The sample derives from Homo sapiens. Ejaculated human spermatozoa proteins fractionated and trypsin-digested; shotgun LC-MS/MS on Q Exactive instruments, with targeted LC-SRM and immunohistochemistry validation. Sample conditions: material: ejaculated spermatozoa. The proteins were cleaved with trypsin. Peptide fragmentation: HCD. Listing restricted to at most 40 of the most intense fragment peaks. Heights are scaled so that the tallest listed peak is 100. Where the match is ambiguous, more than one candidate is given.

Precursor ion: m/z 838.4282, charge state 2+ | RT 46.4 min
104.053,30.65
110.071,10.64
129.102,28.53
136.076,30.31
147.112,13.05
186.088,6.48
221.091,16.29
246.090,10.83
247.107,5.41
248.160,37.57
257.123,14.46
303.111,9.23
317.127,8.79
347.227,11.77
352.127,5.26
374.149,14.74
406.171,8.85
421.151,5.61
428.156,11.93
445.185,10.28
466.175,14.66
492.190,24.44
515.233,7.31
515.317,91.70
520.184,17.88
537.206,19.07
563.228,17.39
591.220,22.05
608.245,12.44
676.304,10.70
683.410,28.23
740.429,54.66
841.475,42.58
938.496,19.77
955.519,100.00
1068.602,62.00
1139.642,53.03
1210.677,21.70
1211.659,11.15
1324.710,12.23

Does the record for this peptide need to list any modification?
No, none to report.

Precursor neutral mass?
Result 1674.842 Da; calc: (m/z − 1.00728) × 2.

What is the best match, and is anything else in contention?
YGMNAAINTGPAPAVTK - high

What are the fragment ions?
{"Imm-M": 104.05, "y(1)-H2O": 129.10, "Imm-Y": 136.08, "y(1)": 147.11, "internal NA": 186.09, "b(2)": 221.09, "internal MN": 246.09, "y(2)": 248.16, "internal NAA": 257.12, "internal GMN": 303.11, "internal MNA": 317.13, "y(3)": 347.23, "b(3)": 352.13, "internal GMNA": 374.15, "b(4)": 466.18, "y(5)": 515.32, "b(5)-NH3": 520.18, "b(5)": 537.21, "b(6)-NH3": 591.22, "b(6)": 608.25, "y(7)": 683.41, "y(8)": 740.43, "y(9)": 841.48, "y(10)-NH3": 938.50, "y(10)": 955.52, "y(11)": 1068.60, "y(12)": 1139.64, "y(13)": 1210.68, "y(14)": 1324.71}

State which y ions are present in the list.
y1, y2, y3, y5, y7, y8, y9, y10, y11, y12, y13 and y14.

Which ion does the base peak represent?
The peak at m/z 955.519 is y(10): the last 10 residues (NTGPAPAVTK), charge 1+.

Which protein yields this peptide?
Testis-expressed protein 38 (TEX38, Q6PEX7), residues 75 to 91.

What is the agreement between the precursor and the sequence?
The computed m/z is 838.4272; the error is therefore +1.1 ppm.